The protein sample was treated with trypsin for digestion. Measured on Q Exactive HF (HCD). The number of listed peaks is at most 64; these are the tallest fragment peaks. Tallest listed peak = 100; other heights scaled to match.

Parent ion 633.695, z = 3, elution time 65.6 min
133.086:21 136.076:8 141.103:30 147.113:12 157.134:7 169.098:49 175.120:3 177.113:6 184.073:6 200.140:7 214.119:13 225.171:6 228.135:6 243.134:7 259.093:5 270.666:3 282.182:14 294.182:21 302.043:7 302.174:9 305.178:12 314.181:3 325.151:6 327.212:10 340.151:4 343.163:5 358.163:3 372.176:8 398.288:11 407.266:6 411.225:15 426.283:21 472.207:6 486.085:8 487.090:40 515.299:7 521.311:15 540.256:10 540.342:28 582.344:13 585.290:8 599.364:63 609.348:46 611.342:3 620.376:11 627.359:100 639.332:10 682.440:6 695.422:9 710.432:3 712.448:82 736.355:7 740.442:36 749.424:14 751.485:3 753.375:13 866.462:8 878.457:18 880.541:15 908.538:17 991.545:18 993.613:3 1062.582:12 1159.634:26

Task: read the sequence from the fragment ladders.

The precursor at m/z 633.695, charge 3+, has a neutral mass of 1898.063 Da.

Here is the y series, read from the C-terminus and starting from water plus a proton (19.018):
y1 147.113: +128.095 = K
y2 294.182: +147.069 = F
y3 407.266: +113.084 = L/I
y4 521.311: +114.045 = N
y5 620.376: +99.065 = V
y6 749.424: +129.048 = E
y7 878.457: +129.033 = E
y8 991.545: +113.088 = L/I
y9 1062.582: +71.037 = A
y10 1159.634: +97.052 = P
MH+ - last y ion: 739.44 = a stretch of undetermined residues

Starting from a proton (1.007), the b series reads from the N-terminus:
b? 327.212: +326.205 = a stretch of undetermined residues
b? 426.283: +99.071 = V
b? 627.359: +201.076 = perhaps N + S (order unknown)
b? 740.442: +113.083 = L/I
b? 908.538: +168.096 = perhaps A + P (order unknown)

Reading, N- to C-terminus: [326.205]V[201.076]LPALEEVNLFK (unresolved stretches are given as masses). L = Leu or Ile.

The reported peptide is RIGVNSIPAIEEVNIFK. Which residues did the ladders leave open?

326.205 = RIG (calculated 326.207)
201.076 = NS (calculated 201.075)
Calculated mass 1898.063 Da; observed 1898.063 Da.

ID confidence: almost certain, 99%
Interpreted peaks: PA-CO internal 141.103, y1 147.113, PA internal 169.098, NI-CO internal 200.140, VN internal 214.119, NI internal 228.135, IE internal 243.134, EE internal 259.093, b5^2 270.666, IPA internal 282.182, y2 294.182, y5-NH3^2 302.174, b6-H2O^2 305.178, b6^2 314.181, EVN-H2O internal 325.151, b3 327.212, EEV-H2O internal 340.151, EVN internal 343.163, EEV internal 358.163, IEE internal 372.176, a4 398.288, y3 407.266, PAIE internal 411.225, b4 426.283, EEVN internal 472.207, y4 521.311, a6 599.364, b6-H2O 609.348, y5 620.376, b6 627.359, PAIEEV internal 639.332, a7 712.448, b7 740.442, y6 749.424, y7 878.457, a9 880.541, b9 908.538, y8 991.545, y9 1062.582, y10 1159.634